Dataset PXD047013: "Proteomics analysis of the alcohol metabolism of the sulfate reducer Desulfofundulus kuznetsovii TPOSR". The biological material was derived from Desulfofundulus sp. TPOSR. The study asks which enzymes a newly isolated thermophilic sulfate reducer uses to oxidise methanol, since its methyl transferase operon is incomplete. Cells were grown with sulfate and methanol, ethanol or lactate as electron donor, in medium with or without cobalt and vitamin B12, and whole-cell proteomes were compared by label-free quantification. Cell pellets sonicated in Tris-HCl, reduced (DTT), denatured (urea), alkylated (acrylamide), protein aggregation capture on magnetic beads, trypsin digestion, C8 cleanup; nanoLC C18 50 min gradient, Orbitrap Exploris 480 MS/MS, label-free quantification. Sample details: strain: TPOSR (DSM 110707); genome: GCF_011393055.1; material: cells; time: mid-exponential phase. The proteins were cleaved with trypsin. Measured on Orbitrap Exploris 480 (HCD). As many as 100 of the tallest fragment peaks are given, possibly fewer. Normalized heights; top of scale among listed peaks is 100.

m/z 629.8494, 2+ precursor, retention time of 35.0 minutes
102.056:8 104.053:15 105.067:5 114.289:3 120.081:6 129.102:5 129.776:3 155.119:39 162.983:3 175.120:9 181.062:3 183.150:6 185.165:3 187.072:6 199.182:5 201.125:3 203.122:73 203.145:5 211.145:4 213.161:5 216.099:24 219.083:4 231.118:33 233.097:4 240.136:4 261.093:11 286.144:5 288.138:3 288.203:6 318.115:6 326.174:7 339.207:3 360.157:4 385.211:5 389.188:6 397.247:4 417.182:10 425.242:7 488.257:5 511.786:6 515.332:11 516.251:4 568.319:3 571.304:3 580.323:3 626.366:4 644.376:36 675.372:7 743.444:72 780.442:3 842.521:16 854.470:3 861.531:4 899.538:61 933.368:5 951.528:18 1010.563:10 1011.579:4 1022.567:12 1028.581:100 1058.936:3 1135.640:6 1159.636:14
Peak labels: [(175.120, "y_1"), (288.203, "y_2"), (515.332, "y_4"), (644.376, "y_5"), (743.444, "y_6"), (842.521, "y_7"), (899.538, "y_8"), (1028.581, "y_9"), (231.118, "b_2"), (360.157, "b_3"), (417.182, "b_4"), (516.251, "b_5"), (626.366, "y_5-H2O"), (1010.563, "y_9-H2O"), (571.304, "y_10-H2O++"), (203.122, "a_2"), (389.188, "a_4"), (488.257, "a_5"), (187.072, "internal-EG"), (233.097, "internal-ME-CO"), (261.093, "internal-ME"), (318.115, "internal-MEG"), (385.211, "internal-EGVV"), (102.056, "immonium E"), (104.053, "immonium M")]
Suggested sequence: VMEGVVENLLR, very strong
Modifications: none
Calculated mass: 1257.6751 Da
Precursor error: +7.3 ppm
Intensity explained: 67%
Cleavages seen: 8 of 10
Source protein: Flagellar biosynthesis protein FlhF (SAMN02745219_01568, A0A1M6FVQ5)
Specificity: one end was not made by the enzyme
Order not shown by the fragments: V1-M2, N8-L9